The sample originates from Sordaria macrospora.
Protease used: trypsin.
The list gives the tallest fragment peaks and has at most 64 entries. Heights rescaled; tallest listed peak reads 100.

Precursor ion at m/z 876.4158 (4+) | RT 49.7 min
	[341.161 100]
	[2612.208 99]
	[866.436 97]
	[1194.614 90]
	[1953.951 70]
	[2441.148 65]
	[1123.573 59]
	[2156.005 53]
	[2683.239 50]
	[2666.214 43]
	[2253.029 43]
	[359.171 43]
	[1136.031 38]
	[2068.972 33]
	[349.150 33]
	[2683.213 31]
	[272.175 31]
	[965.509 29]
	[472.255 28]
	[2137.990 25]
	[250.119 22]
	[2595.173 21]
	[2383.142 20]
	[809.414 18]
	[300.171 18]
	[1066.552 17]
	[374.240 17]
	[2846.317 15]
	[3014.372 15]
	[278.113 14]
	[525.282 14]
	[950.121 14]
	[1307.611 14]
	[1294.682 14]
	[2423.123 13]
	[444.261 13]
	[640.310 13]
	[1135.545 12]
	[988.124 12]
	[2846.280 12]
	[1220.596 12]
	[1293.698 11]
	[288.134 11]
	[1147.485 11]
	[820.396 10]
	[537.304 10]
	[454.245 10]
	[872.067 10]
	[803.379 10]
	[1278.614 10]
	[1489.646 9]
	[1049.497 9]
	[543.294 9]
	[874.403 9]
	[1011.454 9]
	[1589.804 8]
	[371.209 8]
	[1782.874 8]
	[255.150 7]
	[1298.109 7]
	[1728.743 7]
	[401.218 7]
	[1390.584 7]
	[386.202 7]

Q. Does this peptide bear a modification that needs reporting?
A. No reportable modification.

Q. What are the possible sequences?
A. ATWLANYAGDGLNSDGNGHGTHVAGTVGGNTYGVAK
Conf.: 0.99
Next best: n/a

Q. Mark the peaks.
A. internal NY-CO = 250.119, internal WL-CO = 272.175, internal NY = 278.113, internal TW = 288.134, internal WL = 300.171, b3-H2O+ = 341.161, internal ANY = 349.150, b3+ = 359.171, internal WLA = 371.209, y4+ = 374.240, internal TWL = 401.218, a4+ = 444.261, b4-H2O+ = 454.245, b4+ = 472.255, b5-H2O+ = 525.282, y5+ = 537.304, b5+ = 543.294, b6-NH3+ = 640.310, b7-NH3+ = 803.379, y8+ = 809.414, b7+ = 820.396, y9+ = 866.436, b8-NH3+ = 874.403, y10+ = 965.509, y11+ = 1066.552, y12+ = 1123.573, y24++ = 1135.545, y13+ = 1194.614, y26++ = 1220.596, y28-NH3++ = 1298.109, y19+ = 1782.874, y21+ = 1953.951, y22+ = 2068.972, y23-H2O+ = 2137.990, y23+ = 2156.005, y24-NH3+ = 2253.029, y25+ = 2383.142, y26-NH3+ = 2423.123, y28-NH3+ = 2595.173, y28+ = 2612.208, y29-NH3+ = 2666.214, y29+ = 2683.239, y30+ = 2846.317, y32-NH3+ = 3014.372

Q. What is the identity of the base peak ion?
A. The m/z 341.161 peak is b3-H2O+, meaning the first 3 residues (ATW), charge 1+ after loss of water.